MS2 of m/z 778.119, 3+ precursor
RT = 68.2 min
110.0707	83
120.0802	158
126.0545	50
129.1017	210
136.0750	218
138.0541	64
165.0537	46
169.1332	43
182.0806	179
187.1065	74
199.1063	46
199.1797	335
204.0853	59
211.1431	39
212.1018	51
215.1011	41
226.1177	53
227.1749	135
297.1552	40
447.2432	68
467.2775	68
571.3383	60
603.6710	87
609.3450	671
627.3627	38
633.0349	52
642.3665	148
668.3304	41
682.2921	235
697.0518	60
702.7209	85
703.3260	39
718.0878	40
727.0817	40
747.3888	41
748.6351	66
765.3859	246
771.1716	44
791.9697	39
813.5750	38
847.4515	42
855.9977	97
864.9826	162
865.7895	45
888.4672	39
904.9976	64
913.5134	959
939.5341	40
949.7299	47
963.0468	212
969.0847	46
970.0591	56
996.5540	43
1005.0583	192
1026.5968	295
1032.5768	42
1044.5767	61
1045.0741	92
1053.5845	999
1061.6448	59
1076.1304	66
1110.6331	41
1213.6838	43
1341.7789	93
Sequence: ILPPTRPTDKPLRLPLQDVY, 90%
Molecular formula: C108H178N28O29 | Bonds covered: 8 of 19 | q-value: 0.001 | Residues the ladder does not order: P4-D9, P11-R13, L14-Q17
Matched peaks:
182.0806 → y1
847.4515 → y7
1213.6838 → y10
1341.7789 → y11
1005.0583 → y17++
1053.5845 → y18++
702.7209 → y18+++
227.1749 → b2
969.0847 → b17++
1026.5968 → b18++
1076.1304 → b19++
996.5540 → y17-NH3++
1044.5767 → y18-H2O++
1045.0741 → y18-NH3++
199.1797 → a2
668.3304 → int PTRPTD
136.0750 → Imm-Y

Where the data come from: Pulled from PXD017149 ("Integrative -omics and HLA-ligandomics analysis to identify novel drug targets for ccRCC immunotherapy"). Taxon: Homo sapiens. Recorded for this sample: material: tumor tissue; clinical group: clear cell renal cell carcinoma; extract: HLA class II peptides (Tü39 and L243 immunoprecipitation). Take into account that no protease digestion was applied to these peptides. Instrument and fragmentation method: LTQ Orbitrap, HCD.